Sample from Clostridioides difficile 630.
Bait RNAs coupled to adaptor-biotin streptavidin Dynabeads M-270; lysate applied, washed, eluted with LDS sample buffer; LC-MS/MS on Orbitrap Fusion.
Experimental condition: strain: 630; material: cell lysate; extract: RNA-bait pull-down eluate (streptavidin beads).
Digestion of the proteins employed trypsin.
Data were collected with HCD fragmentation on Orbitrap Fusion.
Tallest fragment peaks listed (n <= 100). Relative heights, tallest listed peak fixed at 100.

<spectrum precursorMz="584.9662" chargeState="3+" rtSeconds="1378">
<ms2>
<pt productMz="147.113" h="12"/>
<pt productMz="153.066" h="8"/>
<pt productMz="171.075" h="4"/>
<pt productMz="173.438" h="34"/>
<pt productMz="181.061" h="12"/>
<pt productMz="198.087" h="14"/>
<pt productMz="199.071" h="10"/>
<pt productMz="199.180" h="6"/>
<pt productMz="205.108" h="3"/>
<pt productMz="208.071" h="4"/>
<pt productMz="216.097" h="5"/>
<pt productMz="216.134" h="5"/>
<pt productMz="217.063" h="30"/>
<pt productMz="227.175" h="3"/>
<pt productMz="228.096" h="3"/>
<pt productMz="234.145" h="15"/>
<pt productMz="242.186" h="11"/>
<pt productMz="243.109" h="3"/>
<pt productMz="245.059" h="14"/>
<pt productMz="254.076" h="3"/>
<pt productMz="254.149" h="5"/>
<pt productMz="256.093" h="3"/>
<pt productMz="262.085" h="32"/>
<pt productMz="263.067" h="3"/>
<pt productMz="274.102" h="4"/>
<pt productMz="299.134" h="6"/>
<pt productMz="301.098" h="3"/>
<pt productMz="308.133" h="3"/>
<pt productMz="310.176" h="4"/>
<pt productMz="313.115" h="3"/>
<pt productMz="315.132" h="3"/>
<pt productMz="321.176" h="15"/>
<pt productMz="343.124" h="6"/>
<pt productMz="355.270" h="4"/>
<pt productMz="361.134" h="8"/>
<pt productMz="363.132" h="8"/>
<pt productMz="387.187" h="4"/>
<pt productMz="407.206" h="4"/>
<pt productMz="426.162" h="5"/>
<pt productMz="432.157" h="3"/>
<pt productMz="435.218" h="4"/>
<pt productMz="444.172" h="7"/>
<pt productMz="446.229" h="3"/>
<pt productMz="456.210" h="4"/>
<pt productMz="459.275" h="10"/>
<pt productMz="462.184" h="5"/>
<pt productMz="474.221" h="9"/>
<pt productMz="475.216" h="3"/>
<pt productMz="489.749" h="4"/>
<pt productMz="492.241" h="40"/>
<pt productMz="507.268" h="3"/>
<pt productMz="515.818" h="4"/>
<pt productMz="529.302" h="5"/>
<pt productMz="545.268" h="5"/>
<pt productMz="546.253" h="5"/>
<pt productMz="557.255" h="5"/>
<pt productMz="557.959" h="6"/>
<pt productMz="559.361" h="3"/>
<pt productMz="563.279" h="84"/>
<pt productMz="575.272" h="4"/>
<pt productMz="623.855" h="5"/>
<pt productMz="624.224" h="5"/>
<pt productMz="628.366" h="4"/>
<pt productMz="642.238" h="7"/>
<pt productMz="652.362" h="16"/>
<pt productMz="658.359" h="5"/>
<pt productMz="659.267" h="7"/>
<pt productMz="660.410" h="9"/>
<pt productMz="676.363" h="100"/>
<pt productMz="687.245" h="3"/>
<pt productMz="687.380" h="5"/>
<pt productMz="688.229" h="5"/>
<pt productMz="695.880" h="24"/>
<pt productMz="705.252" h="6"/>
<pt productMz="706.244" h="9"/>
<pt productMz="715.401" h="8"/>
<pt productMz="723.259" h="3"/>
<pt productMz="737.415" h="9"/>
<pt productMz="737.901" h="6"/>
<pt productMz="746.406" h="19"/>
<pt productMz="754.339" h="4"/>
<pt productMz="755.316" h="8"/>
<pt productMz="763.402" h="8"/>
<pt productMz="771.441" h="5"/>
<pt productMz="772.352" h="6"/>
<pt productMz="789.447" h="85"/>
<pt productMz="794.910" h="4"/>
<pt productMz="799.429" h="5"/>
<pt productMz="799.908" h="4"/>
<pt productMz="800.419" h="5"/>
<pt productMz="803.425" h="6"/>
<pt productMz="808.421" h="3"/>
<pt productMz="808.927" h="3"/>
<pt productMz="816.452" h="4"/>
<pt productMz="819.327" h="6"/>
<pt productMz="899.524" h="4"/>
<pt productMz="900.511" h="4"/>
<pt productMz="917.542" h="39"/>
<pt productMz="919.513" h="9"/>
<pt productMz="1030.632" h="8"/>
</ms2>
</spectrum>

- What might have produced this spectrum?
  M(ox)NTSGSEIKIIAGNSSK [very high]

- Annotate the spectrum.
  y1 at 147.113; b2-CH4SO at 198.087; int II-CO at 199.180; int NT at 216.097; y2-H2O at 216.134; int II at 227.175; y2 at 234.145; int IK at 242.186; int AGN at 243.109; b2-NH3 at 245.059; int GSE-H2O at 256.093; b2 at 262.085; int GSE at 274.102; b3-CH4SO at 299.134; y3 at 321.176; int IKI at 355.270; int SGSE at 361.134; b3 at 363.132; int GSEI at 387.187; b4-H2O at 432.157; y4 at 435.218; y9²⁺ at 459.275; y5-NH3 at 475.216; y5 at 492.241; y10²⁺ at 515.818; y6-H2O at 545.268; y6-NH3 at 546.253; y6 at 563.279; y12²⁺ at 623.855; y13²⁺ at 652.362; y7-H2O at 658.359; b7-CH4SO at 659.267; y7 at 676.363; y14²⁺ at 695.880; b7-H2O at 705.252; b7 at 723.259; y15²⁺ at 746.406; y8-H2O at 771.441; b8-CH4SO at 772.352; y8 at 789.447; y16-NH3²⁺ at 794.910; y16²⁺ at 803.425; b8-NH3 at 819.327; y9-H2O at 899.524; y9-NH3 at 900.511; y9 at 917.542; y10 at 1030.632

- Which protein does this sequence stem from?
  Ribose-phosphate pyrophosphokinase (prs, Q181B3), residues 1 to 17.